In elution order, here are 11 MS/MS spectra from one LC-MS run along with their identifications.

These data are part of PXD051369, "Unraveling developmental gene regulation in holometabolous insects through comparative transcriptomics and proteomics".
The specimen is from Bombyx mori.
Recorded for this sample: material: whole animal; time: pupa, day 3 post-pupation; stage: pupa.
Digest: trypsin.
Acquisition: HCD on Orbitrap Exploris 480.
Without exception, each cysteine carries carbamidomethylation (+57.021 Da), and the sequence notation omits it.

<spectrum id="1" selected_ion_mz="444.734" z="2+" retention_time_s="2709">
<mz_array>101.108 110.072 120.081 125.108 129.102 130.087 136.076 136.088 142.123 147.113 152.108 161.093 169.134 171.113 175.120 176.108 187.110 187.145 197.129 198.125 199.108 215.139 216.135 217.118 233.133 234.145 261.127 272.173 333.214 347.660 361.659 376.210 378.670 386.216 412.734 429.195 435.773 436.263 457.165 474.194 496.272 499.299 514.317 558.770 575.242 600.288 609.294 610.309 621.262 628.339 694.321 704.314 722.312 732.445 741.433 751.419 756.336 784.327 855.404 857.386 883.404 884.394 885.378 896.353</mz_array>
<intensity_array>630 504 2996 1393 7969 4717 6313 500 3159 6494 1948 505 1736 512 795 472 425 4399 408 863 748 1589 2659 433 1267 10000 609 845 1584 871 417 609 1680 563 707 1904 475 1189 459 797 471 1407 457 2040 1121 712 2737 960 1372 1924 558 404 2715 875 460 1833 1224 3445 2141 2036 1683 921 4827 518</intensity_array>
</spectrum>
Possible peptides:
1. M[+15.9949]LEINPR, probability 0.90
Peak identities:
| m/z | ion |
|---|---|
| 175.120 | y1 |
| 197.129 | b2-CH4SO |
| 233.133 | a2 |
| 261.127 | b2 |
| 272.173 | y2 |
| 386.216 | y3 |
| 412.734 | prec-CH4SO(2+) |
| 499.299 | y4 |
| 628.339 | y5 |
| 741.433 | y6 |

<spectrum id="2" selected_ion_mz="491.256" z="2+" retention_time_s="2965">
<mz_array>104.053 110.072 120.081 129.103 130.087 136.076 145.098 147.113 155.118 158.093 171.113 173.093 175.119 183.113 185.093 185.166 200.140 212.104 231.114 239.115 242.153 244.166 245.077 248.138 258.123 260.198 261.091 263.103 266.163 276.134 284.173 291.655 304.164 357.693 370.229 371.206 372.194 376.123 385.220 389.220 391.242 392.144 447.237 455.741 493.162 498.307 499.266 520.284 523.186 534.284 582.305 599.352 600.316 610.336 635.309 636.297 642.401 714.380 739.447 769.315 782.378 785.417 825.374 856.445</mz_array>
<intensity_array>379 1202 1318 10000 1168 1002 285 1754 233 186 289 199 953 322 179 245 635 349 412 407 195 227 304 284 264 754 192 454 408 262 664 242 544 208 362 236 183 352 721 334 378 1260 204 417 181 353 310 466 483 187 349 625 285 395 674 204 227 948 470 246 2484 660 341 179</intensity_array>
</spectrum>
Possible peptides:
1. AKFDEMLK, probability 0.99
Peak identities:
| m/z | ion |
|---|---|
| 104.053 | M immonium |
| 120.081 | F immonium |
| 129.103 | y1-H2O |
| 130.087 | y1-NH3 |
| 147.113 | y1 |
| 183.113 | b2-NH3 |
| 200.140 | b2 |
| 260.198 | y2 |
| 391.242 | y3 |
| 392.144 | internal-FDE |
| 455.741 | y7(2+) |
| 520.284 | y4 |
| 523.186 | internal-FDEM |
| 635.309 | y5 |
| 782.378 | y6 |

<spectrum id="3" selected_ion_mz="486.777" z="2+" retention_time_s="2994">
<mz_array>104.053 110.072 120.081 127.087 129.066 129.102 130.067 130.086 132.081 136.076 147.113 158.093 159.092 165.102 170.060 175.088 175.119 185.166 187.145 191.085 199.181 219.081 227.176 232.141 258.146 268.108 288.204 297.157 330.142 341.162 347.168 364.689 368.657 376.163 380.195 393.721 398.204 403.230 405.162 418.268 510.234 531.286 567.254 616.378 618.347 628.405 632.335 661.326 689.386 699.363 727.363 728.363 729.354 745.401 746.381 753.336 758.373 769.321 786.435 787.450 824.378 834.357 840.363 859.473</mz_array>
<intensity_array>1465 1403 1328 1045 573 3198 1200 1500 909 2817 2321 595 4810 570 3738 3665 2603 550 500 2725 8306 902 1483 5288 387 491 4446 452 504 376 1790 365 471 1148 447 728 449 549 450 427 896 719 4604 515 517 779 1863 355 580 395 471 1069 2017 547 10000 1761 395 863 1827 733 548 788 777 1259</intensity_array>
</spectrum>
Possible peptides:
1. LINTQDLR, probability 0.99
Peak identities:
| m/z | ion |
|---|---|
| 158.093 | y1-NH3 |
| 175.119 | y1 |
| 199.181 | a2 |
| 227.176 | b2 |
| 288.204 | y2 |
| 364.689 | y6-H2O(2+) |
| 403.230 | y3 |
| 531.286 | y4 |
| 632.335 | y5 |
| 728.363 | y6-H2O |
| 729.354 | y6-NH3 |
| 746.381 | y6 |
| 859.473 | y7 |

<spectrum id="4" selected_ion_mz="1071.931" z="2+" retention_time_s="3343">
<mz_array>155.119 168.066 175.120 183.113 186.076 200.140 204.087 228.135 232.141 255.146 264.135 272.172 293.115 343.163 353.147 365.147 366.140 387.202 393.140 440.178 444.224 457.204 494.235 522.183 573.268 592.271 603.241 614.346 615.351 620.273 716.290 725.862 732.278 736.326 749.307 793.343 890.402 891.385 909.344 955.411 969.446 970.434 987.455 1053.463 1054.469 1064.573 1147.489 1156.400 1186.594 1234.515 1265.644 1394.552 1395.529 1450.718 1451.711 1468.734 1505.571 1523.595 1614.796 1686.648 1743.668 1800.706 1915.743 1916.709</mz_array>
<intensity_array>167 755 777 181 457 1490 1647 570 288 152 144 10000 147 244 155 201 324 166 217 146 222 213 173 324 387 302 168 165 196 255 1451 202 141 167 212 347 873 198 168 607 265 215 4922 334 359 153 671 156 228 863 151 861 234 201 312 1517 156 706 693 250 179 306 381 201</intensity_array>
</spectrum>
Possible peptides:
1. NIDGGYECSCPPGYEGDPR, probability 0.99
Peak identities:
| m/z | ion |
|---|---|
| 175.120 | y1 |
| 200.140 | a2 |
| 228.135 | b2 |
| 255.146 | y2-NH3 |
| 272.172 | y2 |
| 293.115 | internal-YE |
| 343.163 | b3 |
| 387.202 | y3 |
| 393.140 | internal-DGGY |
| 440.178 | b5-NH3 |
| 444.224 | y4 |
| 457.204 | b5 |
| 494.235 | y9(2+) |
| 573.268 | y5 |
| 592.271 | a6 |
| 603.241 | b6-NH3 |
| 620.273 | b6 |
| 732.278 | b7-NH3 |
| 736.326 | y6 |
| 749.307 | b7 |
| 793.343 | y7 |
| 890.402 | y8 |
| 909.344 | b8 |
| 969.446 | y9-H2O |
| 970.434 | y9-NH3 |
| 987.455 | y9 |
| 1147.489 | y10 |
| 1156.400 | b10 |
| 1234.515 | y11 |
| 1394.552 | y12 |
| 1505.571 | y13-H2O |
| 1523.595 | y13 |
| 1686.648 | y14 |
| 1743.668 | y15 |
| 1800.706 | y16 |
| 1915.743 | y17 |

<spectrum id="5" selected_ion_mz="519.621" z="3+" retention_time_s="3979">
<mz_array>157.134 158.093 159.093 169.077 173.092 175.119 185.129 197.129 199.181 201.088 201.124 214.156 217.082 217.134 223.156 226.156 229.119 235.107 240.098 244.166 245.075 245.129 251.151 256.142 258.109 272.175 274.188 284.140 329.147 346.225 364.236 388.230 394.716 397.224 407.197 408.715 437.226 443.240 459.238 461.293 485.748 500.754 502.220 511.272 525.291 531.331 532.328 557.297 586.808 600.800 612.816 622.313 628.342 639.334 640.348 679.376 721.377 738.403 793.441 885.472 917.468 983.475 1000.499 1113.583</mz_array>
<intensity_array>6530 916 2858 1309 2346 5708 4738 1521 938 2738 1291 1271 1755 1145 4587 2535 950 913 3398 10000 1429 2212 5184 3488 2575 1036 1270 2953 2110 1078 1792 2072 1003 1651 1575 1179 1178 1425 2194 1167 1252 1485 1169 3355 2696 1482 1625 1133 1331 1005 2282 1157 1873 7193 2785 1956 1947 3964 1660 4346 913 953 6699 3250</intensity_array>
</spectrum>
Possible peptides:
1. HLIM[+15.9949]PAHTPWLPK, probability 0.99
Peak identities:
| m/z | ion |
|---|---|
| 159.093 | W immonium |
| 223.156 | a2 |
| 226.156 | y2-H2O |
| 244.166 | y2 |
| 251.151 | b2 |
| 256.142 | b4(2+) |
| 346.225 | b3-H2O |
| 364.236 | b3 |
| 397.224 | internal-PWL |
| 408.715 | b7(2+) |
| 459.238 | b8(2+) |
| 511.272 | b4 |
| 600.800 | b10(2+) |
| 917.468 | b8 |
Further peaks fit a co-eluting peptide: IAEQLDFVNHNVR, 3+, precursor 518.94. Ions: y1 175.119, b2 185.129, y2 274.188, y3 388.230, y4 525.291, y5 639.334, y6 738.403, y7 885.472, y8 1000.499, y9 1113.583

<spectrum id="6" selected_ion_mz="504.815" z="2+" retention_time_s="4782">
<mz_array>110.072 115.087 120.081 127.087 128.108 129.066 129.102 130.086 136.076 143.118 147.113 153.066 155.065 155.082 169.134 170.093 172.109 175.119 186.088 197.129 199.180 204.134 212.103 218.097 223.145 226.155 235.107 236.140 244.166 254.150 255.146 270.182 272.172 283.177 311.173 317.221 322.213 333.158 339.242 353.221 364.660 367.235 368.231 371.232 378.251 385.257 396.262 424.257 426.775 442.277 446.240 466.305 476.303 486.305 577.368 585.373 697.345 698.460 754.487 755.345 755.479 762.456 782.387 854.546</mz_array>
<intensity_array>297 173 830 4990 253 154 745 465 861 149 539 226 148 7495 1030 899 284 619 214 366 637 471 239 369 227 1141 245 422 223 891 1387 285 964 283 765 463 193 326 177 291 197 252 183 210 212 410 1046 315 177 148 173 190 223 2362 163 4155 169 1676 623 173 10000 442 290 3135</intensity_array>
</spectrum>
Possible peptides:
1. GPVGLVTLPR, probability 0.99
Peak identities:
| m/z | ion |
|---|---|
| 127.087 | a2 |
| 155.082 | b2 |
| 169.134 | internal-PV-CO |
| 175.119 | y1 |
| 197.129 | internal-PV |
| 226.155 | a3 |
| 236.140 | b3-H2O |
| 254.150 | b3 |
| 255.146 | y2-NH3 |
| 270.182 | internal-VGL |
| 272.172 | y2 |
| 283.177 | a4 |
| 311.173 | b4 |
| 367.235 | internal-PVGL |
| 368.231 | y3-NH3 |
| 371.232 | internal-GLVT |
| 385.257 | y3 |
| 396.262 | a5 |
| 424.257 | b5 |
| 466.305 | internal-PVGLV |
| 476.303 | y9(2+) |
| 486.305 | y4 |
| 585.373 | y5 |
| 698.460 | y6 |
| 755.479 | y7 |
| 854.546 | y8 |

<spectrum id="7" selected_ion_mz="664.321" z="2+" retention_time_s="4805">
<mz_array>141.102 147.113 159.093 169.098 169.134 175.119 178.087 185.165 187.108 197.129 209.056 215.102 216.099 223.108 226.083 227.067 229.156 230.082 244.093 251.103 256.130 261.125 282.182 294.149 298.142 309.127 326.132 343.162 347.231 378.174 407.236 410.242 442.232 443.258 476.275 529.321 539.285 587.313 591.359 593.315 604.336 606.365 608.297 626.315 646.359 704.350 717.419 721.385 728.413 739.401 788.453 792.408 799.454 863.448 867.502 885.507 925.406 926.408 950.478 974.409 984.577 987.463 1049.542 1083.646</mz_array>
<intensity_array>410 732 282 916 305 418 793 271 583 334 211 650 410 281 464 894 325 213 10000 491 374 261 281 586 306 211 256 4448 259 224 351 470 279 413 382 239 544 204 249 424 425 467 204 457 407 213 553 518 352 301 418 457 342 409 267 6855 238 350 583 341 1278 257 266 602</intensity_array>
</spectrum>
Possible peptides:
1. VDYSAAQWLM[+15.9949]K, probability 0.90
Peak identities:
| m/z | ion |
|---|---|
| 147.113 | y1 |
| 159.093 | W immonium |
| 187.108 | a2 |
| 215.102 | b2 |
| 294.149 | y2 |
| 407.236 | y3 |
| 593.315 | y4 |
| 704.350 | y5-NH3 |
| 721.385 | y5 |
| 728.413 | y6-CH4SO |
| 792.408 | y6 |
| 799.454 | y7-CH4SO |
| 863.448 | y7 |
| 950.478 | y8 |
| 1049.542 | y9-CH4SO |
Further peaks fit a co-eluting peptide: DQVVPALQESLK, 2+, precursor 663.87. Ions: b2 244.093, b3 343.162, y3 347.231, b4 442.232, y4 476.275, b5 539.285, y5 604.336, y6 717.419, y7 788.453, y8 885.507, y9 984.577, y10 1083.646

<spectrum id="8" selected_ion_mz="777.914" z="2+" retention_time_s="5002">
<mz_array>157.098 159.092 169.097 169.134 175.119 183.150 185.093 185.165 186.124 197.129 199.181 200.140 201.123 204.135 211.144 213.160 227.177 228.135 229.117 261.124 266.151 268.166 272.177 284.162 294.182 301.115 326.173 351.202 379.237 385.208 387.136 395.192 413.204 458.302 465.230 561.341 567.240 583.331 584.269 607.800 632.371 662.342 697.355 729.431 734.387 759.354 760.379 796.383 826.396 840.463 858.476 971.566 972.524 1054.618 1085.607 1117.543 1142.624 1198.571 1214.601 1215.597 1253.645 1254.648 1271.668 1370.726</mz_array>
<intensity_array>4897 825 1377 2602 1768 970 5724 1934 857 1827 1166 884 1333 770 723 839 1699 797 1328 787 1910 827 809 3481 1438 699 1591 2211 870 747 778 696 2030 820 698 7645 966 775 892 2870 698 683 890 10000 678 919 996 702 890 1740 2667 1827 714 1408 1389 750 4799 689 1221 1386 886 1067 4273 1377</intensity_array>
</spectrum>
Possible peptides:
1. SPVEGNLEPAPIGFK, probability 0.99
Peak identities:
| m/z | ion |
|---|---|
| 157.098 | a2 |
| 169.097 | internal-PA |
| 169.134 | internal-PV-CO |
| 183.150 | internal-PI-CO |
| 185.093 | b2 |
| 197.129 | internal-PV |
| 200.140 | internal-NL-CO |
| 201.123 | internal-VE-CO |
| 211.144 | internal-PI |
| 228.135 | internal-NL |
| 229.117 | internal-VE |
| 266.151 | b3-H2O |
| 268.166 | internal-PIG |
| 284.162 | b3 |
| 294.182 | y2 |
| 301.115 | internal-EGN |
| 326.173 | internal-PVE |
| 351.202 | y3 |
| 379.237 | internal-PAPI |
| 385.208 | a4 |
| 395.192 | b4-H2O |
| 413.204 | b4 |
| 561.341 | y5 |
| 567.240 | b6-NH3 |
| 584.269 | b6 |
| 697.355 | b7 |
| 729.431 | y7 |
| 826.396 | b8 |
| 840.463 | y8-H2O |
| 858.476 | y8 |
| 971.566 | y9 |
| 1085.607 | y10 |
| 1142.624 | y11 |
| 1253.645 | y12-H2O |
| 1254.648 | y12-NH3 |
| 1271.668 | y12 |
| 1370.726 | y13 |

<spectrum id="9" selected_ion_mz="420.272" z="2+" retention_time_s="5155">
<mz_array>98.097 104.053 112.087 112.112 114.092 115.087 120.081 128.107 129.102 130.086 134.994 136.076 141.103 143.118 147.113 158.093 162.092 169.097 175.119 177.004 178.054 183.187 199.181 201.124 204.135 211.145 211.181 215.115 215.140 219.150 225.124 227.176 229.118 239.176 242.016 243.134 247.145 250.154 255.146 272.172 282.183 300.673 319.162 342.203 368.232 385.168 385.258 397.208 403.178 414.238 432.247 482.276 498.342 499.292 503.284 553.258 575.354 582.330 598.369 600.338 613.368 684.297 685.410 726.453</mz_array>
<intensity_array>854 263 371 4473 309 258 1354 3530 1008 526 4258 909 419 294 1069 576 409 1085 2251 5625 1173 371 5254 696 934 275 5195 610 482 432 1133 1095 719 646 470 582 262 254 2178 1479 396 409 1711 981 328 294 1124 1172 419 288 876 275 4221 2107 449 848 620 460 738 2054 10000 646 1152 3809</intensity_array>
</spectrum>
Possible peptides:
1. ILDILPR, probability 0.99
Peak identities:
| m/z | ion |
|---|---|
| 112.087 | R-NH3 immonium |
| 158.093 | y1-NH3 |
| 175.119 | y1 |
| 199.181 | a2 |
| 227.176 | b2 |
| 255.146 | y2-NH3 |
| 272.172 | y2 |
| 342.203 | b3 |
| 368.232 | y3-NH3 |
| 385.258 | y3 |
| 498.342 | y4 |
| 613.368 | y5 |
| 726.453 | y6 |

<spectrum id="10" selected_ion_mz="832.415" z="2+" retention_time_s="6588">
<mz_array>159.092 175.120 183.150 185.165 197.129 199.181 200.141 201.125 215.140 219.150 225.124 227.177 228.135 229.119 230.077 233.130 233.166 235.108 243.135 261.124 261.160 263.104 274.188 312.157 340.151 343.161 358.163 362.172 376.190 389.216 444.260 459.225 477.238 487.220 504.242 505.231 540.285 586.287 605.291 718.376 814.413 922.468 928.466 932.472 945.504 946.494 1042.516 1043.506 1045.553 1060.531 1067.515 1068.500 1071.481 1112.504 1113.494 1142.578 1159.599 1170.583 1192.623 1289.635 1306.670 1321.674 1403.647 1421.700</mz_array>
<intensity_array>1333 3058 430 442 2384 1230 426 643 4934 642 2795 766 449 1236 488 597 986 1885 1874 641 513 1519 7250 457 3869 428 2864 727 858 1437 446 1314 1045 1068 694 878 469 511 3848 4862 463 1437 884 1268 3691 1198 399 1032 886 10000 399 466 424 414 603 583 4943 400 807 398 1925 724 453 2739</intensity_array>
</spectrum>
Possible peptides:
1. ELDFVDNLITDDVR, probability 0.99
Peak identities:
| m/z | ion |
|---|---|
| 175.120 | y1 |
| 199.181 | internal-LI-CO |
| 200.141 | internal-NL-CO |
| 201.125 | internal-LD-CO |
| 215.140 | a2 |
| 225.124 | b2-H2O |
| 227.177 | internal-LI |
| 228.135 | internal-NL |
| 229.119 | internal-LD |
| 230.077 | internal-DN |
| 235.108 | internal-DF-CO |
| 243.135 | b2 |
| 263.104 | internal-DF |
| 274.188 | y2 |
| 340.151 | b3-H2O |
| 343.161 | internal-DNL |
| 358.163 | b3 |
| 362.172 | internal-DFV |
| 376.190 | internal-LDF |
| 389.216 | y3 |
| 477.238 | a4 |
| 487.220 | b4-H2O |
| 504.242 | y4 |
| 505.231 | b4 |
| 586.287 | b5-H2O |
| 605.291 | y5 |
| 718.376 | y6 |
| 945.504 | y8 |
| 1042.516 | b9-NH3 |
| 1043.506 | y9-NH3 |
| 1060.531 | y9 |
| 1142.578 | b10-H2O |
| 1159.599 | y10 |
| 1289.635 | y11-NH3 |
| 1306.670 | y11 |
| 1421.700 | y12 |

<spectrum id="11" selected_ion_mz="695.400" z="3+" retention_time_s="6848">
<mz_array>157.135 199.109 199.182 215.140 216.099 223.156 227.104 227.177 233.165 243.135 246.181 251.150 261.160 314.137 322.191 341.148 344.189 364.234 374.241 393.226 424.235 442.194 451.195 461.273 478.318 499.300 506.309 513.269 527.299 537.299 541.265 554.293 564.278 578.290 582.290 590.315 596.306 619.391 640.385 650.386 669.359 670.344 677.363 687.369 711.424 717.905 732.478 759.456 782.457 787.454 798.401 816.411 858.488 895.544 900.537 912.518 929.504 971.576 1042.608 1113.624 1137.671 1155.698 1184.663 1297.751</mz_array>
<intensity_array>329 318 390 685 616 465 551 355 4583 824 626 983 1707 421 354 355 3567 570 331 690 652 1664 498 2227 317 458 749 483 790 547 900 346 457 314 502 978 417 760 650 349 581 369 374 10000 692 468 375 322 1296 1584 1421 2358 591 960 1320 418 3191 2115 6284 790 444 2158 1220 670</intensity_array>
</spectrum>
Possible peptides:
1. LFYLIHLAAILEPESQVK, probability 0.99
Peak identities:
| m/z | ion |
|---|---|
| 199.109 | internal-EP-CO |
| 199.182 | internal-LI-CO |
| 215.140 | internal-LE-CO |
| 216.099 | internal-SQ |
| 223.156 | internal-IH-CO |
| 227.104 | internal-EP |
| 227.177 | internal-LI |
| 233.165 | a2 |
| 243.135 | internal-LE |
| 246.181 | y2 |
| 251.150 | internal-IH |
| 261.160 | b2 |
| 314.137 | internal-PES |
| 322.191 | internal-HLA |
| 344.189 | y6(2+) |
| 364.234 | internal-LIH |
| 374.241 | y3 |
| 393.226 | internal-HLAA |
| 442.194 | internal-PESQ |
| 461.273 | y4 |
| 527.299 | internal-YLIH |
| 541.265 | internal-PESQV |
| 590.315 | y5 |
| 650.386 | b5 |
| 669.359 | y6-H2O |
| 670.344 | y6-NH3 |
| 687.369 | y6 |
| 717.905 | y13(2+) |
| 759.456 | a6 |
| 787.454 | b6 |
| 798.401 | y7-H2O |
| 816.411 | y7 |
| 900.537 | b7 |
| 912.518 | y16(2+) |
| 929.504 | y8 |
| 971.576 | b8 |
| 1042.608 | b9 |
| 1113.624 | y10 |
| 1155.698 | b10 |
| 1184.663 | y11 |
| 1297.751 | y12 |